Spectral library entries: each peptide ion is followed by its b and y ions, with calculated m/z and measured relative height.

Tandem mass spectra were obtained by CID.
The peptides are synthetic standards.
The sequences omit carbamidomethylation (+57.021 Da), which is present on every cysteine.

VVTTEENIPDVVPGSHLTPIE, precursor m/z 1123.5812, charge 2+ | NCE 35
	[358.197,30] (y3)
	[773.368,30] (b7)
	[853.441,20] (y8)
	[886.452,340] (b8)
	[944.986,40] (b18(2+))
	[950.494,999] (y9)
	[973.989,30] (y18(2+))
	[983.504,20] (b9)
	[993.513,20] (b19(2+))
	[1024.513,20] (y19(2+))
	[1049.563,270] (y10)
	[1074.047,10] (y20(2+))
	[1098.531,10] (b10)
	[1148.631,20] (y11)
	[1197.600,90] (b11)
	[1263.658,20] (y12)
	[1296.668,430] (b12)
	[1360.711,889] (y13)
	[1473.795,40] (y14)
	[1587.838,40] (y15)
	[1716.880,20] (y16)
	[1888.965,100] (b18)

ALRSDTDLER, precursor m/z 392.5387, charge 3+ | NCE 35
	[171.118,266] (b3(2+))
	[175.119,83] (y1)
	[185.128,133] (b2)
	[209.126,216] (y3(2+))
	[266.640,216] (y4(2+))
	[272.148,150] (b5(2+))
	[304.162,833] (y2)
	[317.164,200] (y5(2+))
	[322.672,483] (b6(2+))
	[341.230,100] (b3)
	[374.677,300] (y6(2+))
	[380.185,999] (b7(2+))
	[417.246,932] (y3)
	[418.193,283] (y7(2+))
	[428.262,200] (b4)
	[436.727,350] (b8(2+))
	[496.244,916] (y8(2+))
	[501.249,83] (b9(2+))
	[532.273,882] (y4)
	[543.289,283] (b5)
	[552.786,150] (y9(2+))
	[633.320,83] (y5)
	[644.336,183] (b6)
	[759.363,250] (b7)

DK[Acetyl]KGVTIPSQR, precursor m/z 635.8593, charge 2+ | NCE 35
	[285.666,20] (b5(2+))
	[286.140,150] (b2)
	[300.677,20] (y5(2+))
	[390.210,20] (y3)
	[400.735,10] (y7(2+))
	[414.235,40] (b3)
	[471.256,70] (b4)
	[484.774,10] (b9(2+))
	[487.262,819] (y4)
	[493.293,360] (y9(2+))
	[548.803,200] (b10(2+))
	[570.325,220] (b5)
	[578.346,999] (y10(2+))
	[600.346,130] (y5)
	[671.372,50] (b6)
	[701.394,460] (y6)
	[784.456,300] (b7)
	[800.462,120] (y7)
	[857.484,809] (y8)
	[985.579,140] (y9)
	[1096.600,50] (b10)